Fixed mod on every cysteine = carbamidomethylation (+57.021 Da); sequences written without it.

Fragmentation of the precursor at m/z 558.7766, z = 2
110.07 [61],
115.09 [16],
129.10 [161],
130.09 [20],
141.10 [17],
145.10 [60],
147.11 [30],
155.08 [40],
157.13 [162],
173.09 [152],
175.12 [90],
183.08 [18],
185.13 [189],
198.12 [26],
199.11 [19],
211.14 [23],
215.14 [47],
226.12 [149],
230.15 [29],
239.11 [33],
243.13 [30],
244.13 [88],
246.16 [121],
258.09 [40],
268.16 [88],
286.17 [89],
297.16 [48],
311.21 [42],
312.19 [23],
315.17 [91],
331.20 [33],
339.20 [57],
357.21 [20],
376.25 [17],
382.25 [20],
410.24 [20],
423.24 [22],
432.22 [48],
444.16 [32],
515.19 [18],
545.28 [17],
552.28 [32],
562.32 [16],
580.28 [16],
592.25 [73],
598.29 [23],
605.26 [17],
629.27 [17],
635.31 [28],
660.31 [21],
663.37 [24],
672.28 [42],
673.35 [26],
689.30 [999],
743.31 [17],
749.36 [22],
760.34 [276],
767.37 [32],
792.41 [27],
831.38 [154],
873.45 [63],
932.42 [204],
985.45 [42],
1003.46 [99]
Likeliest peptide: IATAAPCGEAR
Assignment confidence: confident, 99%
PTMs: only the fixed ones
Calculated monoisotopic mass: 1115.5393 Da
Error: -0.6 ppm
Intensity explained: 76%
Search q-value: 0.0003
Labelled peaks:
- y6, 689.30
- y7, 760.34
- y9, 932.42
- b2, 185.13
- a2, 157.13
- y8, 831.38
- int(AT), 173.09
- int(ATA-H2O), 226.12
- y2, 246.16
- y10, 1003.46
- int(ATAA), 315.17
- y1, 175.12
- b3, 286.17
- b3-H2O, 268.16
- int(ATA), 244.13
- y5, 592.25
- int(AT-CO), 145.10
- b4-H2O, 339.20
- y4, 432.22
- y10-H2O, 985.45
- y6-NH3, 672.28
- int(PC), 258.09
- int(AT-H2O), 155.08
- int(PCGE), 444.16
- b5-H2O, 410.24
- b4, 357.21
- int(PCGEA), 515.19
- y7-NH3, 743.31

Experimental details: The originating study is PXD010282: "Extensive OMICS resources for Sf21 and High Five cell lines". Organisms in this study: Spodoptera frugiperda and Trichoplusia ni. Sample details: strain: Sf21; material: cells; extract: tryptic peptides, high pH reversed-phase prefractionated; method: MaxQuant Andromeda peak list, HCD FTMS. Protein cleavage by trypsin. Processing: isotope clusters collapsed and converted to charge 1; other peaks left as measured.